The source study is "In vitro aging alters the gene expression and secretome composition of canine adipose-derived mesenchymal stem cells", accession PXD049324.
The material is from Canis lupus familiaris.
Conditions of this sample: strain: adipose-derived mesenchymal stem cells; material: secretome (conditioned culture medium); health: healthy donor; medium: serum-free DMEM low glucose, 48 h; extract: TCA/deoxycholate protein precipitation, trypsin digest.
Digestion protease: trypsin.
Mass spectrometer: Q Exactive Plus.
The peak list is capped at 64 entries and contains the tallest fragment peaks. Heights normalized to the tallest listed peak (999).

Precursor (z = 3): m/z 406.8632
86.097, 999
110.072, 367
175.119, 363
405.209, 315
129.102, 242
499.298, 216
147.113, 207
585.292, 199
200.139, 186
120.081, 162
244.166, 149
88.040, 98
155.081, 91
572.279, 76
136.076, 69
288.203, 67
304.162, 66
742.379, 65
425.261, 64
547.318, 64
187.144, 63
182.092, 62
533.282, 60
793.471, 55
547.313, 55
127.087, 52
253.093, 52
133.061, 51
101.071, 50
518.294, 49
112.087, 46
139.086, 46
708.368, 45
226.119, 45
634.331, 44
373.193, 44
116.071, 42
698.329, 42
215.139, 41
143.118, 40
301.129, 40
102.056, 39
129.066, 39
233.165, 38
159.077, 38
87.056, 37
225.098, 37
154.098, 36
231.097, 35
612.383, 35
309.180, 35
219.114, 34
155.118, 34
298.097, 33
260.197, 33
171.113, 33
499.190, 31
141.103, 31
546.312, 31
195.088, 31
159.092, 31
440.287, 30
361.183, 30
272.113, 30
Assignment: [Delta:H(2)C(2)]-TYHDGTITER
Chance of being right: 70%
Other contenders: none
Neutral mass: 1217.568 Da
Labelled peaks:
86.097, 999 = immonium L/I
110.072, 367 = immonium H
175.119, 363 = y1
405.209, 315 = y3
129.102, 242 = none
499.298, 216 = none
147.113, 207 = none
585.292, 199 = none
200.139, 186 = none
120.081, 162 = none
244.166, 149 = none
88.040, 98 = immonium D
155.081, 91 = none
572.279, 76 = none
136.076, 69 = immonium Y
288.203, 67 = none
304.162, 66 = y2
742.379, 65 = none
425.261, 64 = none
547.318, 64 = none
187.144, 63 = none
182.092, 62 = none
533.282, 60 = none
793.471, 55 = none
547.313, 55 = none
127.087, 52 = none
253.093, 52 = none
133.061, 51 = none
101.071, 50 = none
518.294, 49 = y4
112.087, 46 = immonium R-NH3
139.086, 46 = none
708.368, 45 = none
226.119, 45 = none
634.331, 44 = none
373.193, 44 = none
116.071, 42 = none
698.329, 42 = none
215.139, 41 = none
143.118, 40 = none
301.129, 40 = none
102.056, 39 = immonium E
129.066, 39 = none
233.165, 38 = none
159.077, 38 = none
87.056, 37 = none
225.098, 37 = none
154.098, 36 = none
231.097, 35 = none
612.383, 35 = none
309.180, 35 = none
219.114, 34 = none
155.118, 34 = none
298.097, 33 = none
260.197, 33 = none
171.113, 33 = none
499.190, 31 = none
141.103, 31 = none
546.312, 31 = none
195.088, 31 = none
159.092, 31 = none
440.287, 30 = none
361.183, 30 = none
272.113, 30 = b4++